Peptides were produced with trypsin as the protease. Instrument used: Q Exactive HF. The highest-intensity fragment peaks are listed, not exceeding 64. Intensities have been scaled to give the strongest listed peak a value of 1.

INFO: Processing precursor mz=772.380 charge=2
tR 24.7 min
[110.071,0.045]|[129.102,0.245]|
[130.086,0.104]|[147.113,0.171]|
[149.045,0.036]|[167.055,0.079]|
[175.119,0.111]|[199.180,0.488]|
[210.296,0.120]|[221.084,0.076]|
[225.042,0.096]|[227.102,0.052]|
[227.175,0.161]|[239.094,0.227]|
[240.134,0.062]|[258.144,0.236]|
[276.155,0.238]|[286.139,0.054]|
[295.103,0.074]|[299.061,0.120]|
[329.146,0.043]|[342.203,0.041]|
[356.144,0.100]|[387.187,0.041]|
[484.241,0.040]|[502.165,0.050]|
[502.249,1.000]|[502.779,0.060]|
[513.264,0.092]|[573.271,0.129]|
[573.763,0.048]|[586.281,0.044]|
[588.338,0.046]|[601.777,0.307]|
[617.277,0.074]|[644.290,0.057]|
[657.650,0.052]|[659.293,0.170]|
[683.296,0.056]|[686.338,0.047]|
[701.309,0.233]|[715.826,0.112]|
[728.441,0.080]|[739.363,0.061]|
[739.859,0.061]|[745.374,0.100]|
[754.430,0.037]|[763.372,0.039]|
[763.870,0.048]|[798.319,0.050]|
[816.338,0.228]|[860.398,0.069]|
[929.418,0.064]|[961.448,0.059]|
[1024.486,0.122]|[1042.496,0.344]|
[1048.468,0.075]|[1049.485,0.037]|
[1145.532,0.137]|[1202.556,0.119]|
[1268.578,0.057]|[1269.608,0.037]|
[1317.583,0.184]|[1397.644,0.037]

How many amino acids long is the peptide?
The peptide has 14 residues.

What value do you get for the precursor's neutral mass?
That works out to 1542.745 Da: (m/z − 1.00728) × 2.

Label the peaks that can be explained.
147.11 [y1] | 276.16 [y2] | 502.25 [y4] | 617.28 [y5] | 745.37 [y6] | 860.40 [y7] | 961.45 [y8] | 1048.47 [y9] | 1145.53 [y10] | 573.27 [y10++] | 1202.56 [y11] | 601.78 [y11++] | 1317.58 [y12] | 659.29 [y12++] | 715.83 [y13++] | 227.18 [b2] | 342.20 [b3] | 1042.50 [b10] | 1397.64 [b13] | 129.10 [y1-H2O] | 130.09 [y1-NH3] | 258.14 [y2-H2O] | 387.19 [y3-H2O] | 484.24 [y4-H2O] | 1024.49 [b10-H2O] | 199.18 [a2] | 763.37 [parent-H2O++] | 763.87 [parent-NH3++] | 227.10 [int(PE)] | 286.14 [int(LDG)] | 356.14 [int(PEE)] | 644.29 [int(PSTDKD)]

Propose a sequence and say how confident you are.
  LLDGPSTDKDPEEK 99%

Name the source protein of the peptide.
Transcription elongation factor A protein 1 (Tcea1, P10711), residues 76 to 89.

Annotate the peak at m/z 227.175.
That's b2 at m/z 227.175, in other words the first 2 residues (LL), charge 1+.